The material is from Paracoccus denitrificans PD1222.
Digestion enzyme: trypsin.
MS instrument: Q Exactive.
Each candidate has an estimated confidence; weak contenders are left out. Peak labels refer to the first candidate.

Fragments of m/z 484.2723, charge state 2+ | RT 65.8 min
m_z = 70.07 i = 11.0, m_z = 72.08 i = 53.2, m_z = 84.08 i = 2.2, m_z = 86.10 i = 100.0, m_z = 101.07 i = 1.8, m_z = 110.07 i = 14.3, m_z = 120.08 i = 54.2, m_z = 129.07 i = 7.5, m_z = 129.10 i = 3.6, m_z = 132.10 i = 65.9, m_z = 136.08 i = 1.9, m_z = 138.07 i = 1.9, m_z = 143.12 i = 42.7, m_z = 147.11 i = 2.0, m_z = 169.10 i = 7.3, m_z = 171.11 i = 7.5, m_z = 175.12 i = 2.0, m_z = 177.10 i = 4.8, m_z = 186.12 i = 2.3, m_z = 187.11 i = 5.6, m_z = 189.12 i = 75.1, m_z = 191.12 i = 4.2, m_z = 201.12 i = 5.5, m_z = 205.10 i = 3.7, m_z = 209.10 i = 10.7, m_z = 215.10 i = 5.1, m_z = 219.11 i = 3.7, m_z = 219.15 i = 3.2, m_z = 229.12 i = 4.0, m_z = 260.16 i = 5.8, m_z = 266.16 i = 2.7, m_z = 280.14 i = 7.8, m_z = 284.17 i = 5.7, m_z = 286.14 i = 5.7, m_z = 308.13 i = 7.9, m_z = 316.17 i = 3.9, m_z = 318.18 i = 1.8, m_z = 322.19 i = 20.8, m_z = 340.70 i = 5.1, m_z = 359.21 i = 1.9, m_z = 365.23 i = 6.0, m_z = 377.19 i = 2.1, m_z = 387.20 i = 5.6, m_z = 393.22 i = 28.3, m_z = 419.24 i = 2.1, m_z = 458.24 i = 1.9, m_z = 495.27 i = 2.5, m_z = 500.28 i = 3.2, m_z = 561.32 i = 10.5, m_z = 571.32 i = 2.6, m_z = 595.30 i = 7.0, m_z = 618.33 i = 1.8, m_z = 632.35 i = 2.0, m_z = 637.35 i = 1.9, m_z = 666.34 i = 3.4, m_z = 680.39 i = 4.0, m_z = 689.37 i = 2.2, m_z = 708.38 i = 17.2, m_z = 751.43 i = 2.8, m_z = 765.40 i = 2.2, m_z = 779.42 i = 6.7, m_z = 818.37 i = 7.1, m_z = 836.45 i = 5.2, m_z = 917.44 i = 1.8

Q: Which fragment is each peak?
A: {"y1+": 132.10, "y2+": 189.12, "y3+": 260.16, "b3+": 322.19, "b4+": 393.22, "b6+": 561.32, "b7+": 708.38, "b8+": 779.42, "b9+": 836.45, "y2-H2O+": 171.11, "a4+": 365.23, "a7+": 680.39, "a8+": 751.43, "internal-AG-CO": 101.07, "internal-AG": 129.07, "internal-AP": 169.10, "internal-AF-CO": 191.12, "internal-AH": 209.10, "internal-AF": 219.11, "internal-AHA": 280.14, "internal-PAF": 316.17, "internal-AHAP": 377.19, "internal-APAF": 387.20, "imm. P": 70.07, "imm. L/I": 86.10, "imm. H": 110.07, "imm. F": 120.08}

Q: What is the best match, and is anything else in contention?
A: IAHAPAFAGL, almost certain

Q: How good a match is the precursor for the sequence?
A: Calculation gives m/z 484.2716, hence an error of +1.4 ppm.